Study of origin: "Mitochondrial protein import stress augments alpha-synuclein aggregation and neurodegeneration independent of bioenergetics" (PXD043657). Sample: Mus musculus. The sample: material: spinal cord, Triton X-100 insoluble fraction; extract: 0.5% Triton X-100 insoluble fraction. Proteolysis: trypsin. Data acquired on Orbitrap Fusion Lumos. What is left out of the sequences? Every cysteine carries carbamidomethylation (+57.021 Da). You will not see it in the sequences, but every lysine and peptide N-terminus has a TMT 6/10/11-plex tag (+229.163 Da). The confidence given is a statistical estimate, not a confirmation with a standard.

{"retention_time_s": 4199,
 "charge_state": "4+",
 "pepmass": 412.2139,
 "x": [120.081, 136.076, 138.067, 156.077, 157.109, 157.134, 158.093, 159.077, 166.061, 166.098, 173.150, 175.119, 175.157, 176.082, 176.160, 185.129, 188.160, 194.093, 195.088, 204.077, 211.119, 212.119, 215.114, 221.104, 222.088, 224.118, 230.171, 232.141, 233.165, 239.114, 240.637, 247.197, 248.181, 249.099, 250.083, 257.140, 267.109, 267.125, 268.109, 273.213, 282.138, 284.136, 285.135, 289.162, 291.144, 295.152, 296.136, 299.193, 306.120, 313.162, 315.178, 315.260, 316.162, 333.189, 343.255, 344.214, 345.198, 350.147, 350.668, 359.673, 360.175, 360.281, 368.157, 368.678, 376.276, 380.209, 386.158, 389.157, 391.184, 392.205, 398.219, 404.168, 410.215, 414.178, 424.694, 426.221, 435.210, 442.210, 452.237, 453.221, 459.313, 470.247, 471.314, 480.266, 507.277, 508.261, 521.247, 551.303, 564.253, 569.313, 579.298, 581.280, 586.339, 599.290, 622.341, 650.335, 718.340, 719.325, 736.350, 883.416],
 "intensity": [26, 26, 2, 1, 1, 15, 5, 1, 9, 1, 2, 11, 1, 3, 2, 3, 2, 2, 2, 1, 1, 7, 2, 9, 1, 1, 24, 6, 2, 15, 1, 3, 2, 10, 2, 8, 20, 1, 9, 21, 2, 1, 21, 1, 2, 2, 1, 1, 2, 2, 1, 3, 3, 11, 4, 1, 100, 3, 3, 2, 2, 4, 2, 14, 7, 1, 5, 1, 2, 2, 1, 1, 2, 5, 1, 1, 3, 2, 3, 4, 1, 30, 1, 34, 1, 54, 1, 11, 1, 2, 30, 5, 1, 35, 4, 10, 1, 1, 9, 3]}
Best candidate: DYAAIFHEHTGR (99%)
Molecular formula: C71[13C]4H109N20[15N]O21
Monoisotopic mass: 1644.8211 Da
Mass error: +3.2 ppm
Intensity explained: 81%
Source protein: Catenin alpha-3 (Ctnna3, Q65CL1)
Taxon: Mus musculus
Stretches of unproven order: none
Peak assignments: Imm-F (120.081) | Imm-Y (136.076) | y1-H2O (157.109) | int(AI-CO) (157.134) | y1-NH3 (158.093) | int(TG) (159.077) | y1 (175.119) | int(AI) (185.129) | int(HT-CO) (211.119) | y2-NH3 (215.114) | int(HT-H2O) (221.104) | intact tag (230.171) | y2 (232.141) | int(HT) (239.114) | int(HE-H2O) (249.099) | int(FH-CO) (257.140) | int(HE) (267.109) | int(FH) (285.135) | y5-H2O²⁺ (291.144) | int(HTG) (296.136) | y3-H2O (315.178) | y3-NH3 (316.162) | y3 (333.189) | b1 (345.198) | int(EHT-H2O) (350.147) | y6-H2O²⁺ (359.673) | int(EHT) (368.157) | y6²⁺ (368.678) | int(HEH-H2O) (386.158) | int(IFH) (398.219) | int(HEH) (404.168) | int(FHE) (414.178) | y7²⁺ (442.210) | y4-H2O (452.237) | y4-NH3 (453.221) | y4 (470.247) | a2 (480.266) | b2 (508.261) | a3 (551.303) | b3 (579.298) | y5-H2O (581.280) | y5 (599.290) | a4 (622.341) | b4 (650.335) | y6-H2O (718.340) | y6-NH3 (719.325) | y6 (736.350) | y7 (883.416)